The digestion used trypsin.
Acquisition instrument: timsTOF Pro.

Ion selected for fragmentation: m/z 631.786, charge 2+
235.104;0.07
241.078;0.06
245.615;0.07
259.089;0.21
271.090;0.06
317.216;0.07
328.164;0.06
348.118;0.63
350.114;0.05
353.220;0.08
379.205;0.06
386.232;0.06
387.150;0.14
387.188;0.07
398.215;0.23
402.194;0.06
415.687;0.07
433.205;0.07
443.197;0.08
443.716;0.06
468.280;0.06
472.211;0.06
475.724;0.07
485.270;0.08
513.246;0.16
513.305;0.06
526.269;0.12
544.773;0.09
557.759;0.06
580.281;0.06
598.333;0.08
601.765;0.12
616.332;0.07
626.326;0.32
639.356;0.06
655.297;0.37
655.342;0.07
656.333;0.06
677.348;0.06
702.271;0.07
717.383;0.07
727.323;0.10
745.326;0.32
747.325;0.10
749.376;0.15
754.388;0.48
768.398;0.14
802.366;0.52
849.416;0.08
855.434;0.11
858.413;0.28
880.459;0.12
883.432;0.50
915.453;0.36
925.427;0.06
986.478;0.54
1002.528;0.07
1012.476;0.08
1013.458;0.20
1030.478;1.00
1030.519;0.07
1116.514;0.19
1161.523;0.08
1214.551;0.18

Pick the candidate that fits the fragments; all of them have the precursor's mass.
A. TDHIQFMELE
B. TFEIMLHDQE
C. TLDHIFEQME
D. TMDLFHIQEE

The peptide is TMDLFHIQEE (D).

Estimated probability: 99%
Assignments: 655.297 = y5, 802.366 = y6 +F, 915.453 = y7 +L, 1030.478 = y8 +D, 1161.523 = y9 +M, 348.118 = b3 +TMD, 745.326 = b6 +LFH, 858.413 = b7 +I, 986.478 = b8 +Q, 259.089 = y2-H2O, 387.150 = y3-H2O, 1012.476 = y8-H2O, 1013.458 = y8-NH3, 443.197 = b4-H2O, 727.323 = b6-H2O, 379.205 = int HIQ, 398.215 = int LFH, 513.246 = int DLFH